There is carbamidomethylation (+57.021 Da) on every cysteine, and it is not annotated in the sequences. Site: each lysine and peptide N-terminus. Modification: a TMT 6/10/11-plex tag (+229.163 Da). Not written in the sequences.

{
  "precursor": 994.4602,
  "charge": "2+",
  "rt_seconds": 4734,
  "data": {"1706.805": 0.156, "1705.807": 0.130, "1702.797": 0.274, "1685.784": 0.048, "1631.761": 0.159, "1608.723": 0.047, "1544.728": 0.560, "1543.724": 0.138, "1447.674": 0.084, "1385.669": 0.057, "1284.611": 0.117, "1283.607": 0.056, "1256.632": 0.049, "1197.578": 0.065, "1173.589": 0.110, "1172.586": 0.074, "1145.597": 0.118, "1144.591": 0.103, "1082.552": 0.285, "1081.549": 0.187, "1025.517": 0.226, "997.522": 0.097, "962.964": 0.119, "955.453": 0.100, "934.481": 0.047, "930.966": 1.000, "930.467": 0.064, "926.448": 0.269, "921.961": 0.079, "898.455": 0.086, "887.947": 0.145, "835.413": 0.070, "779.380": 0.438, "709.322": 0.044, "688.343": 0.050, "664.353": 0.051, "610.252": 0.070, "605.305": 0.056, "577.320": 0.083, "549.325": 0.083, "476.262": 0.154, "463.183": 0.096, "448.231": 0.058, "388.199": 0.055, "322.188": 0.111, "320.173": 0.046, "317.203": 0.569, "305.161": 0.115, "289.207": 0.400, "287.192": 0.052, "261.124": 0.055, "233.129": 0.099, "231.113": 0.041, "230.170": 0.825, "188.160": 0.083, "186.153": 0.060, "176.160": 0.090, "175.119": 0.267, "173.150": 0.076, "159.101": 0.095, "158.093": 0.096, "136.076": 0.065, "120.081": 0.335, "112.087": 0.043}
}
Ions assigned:
m/z 175.119: y1 +R
m/z 322.188: y2 +F
m/z 317.203: b1 +S
m/z 577.320: b3 +PY
m/z 664.353: b4 +S
m/z 779.380: b5 +D
m/z 926.448: b6 +F
m/z 1025.517: b7 +V
m/z 1172.586: b8 +F
m/z 158.093: y1-NH3
m/z 305.161: y2-NH3
m/z 476.262: y4-CH4SO
m/z 605.305: y5-CH4SO
m/z 289.207: a1
m/z 549.325: a3
m/z 898.455: a6
m/z 997.522: a7
m/z 1144.591: a8
m/z 463.183: internal PYSD
m/z 610.252: internal PYSDF
m/z 709.322: internal PYSDFV
m/z 112.087: immonium R-NH3
m/z 120.081: immonium F
m/z 136.076: immonium Y
m/z 230.170: whole tag
m/z 1145.597: a8 isotope
Ranked matches: {"SPYSDFVFM(ox)EAM(ox)FR": "near certain"}
Modifications: oxidation on M9 and oxidation on M12
Source protein: NADH dehydrogenase [ubiquinone] 1 alpha subcomplex subunit 10, mitochondrial (ND-42, P91929)
Location: 190-203
Residues the ladder does not order: P2-Y3, M9-M12

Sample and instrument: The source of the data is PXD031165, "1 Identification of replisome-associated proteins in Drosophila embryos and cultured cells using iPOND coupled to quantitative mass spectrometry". Taxonomy: Drosophila melanogaster. Sample details: extract: iPOND streptavidin pull-down of EdU-labelled nascent chromatin; multiplexed conditions: EdU pulse and thymidine chase replicates. The digestion used trypsin. Spectra were acquired by HCD fragmentation.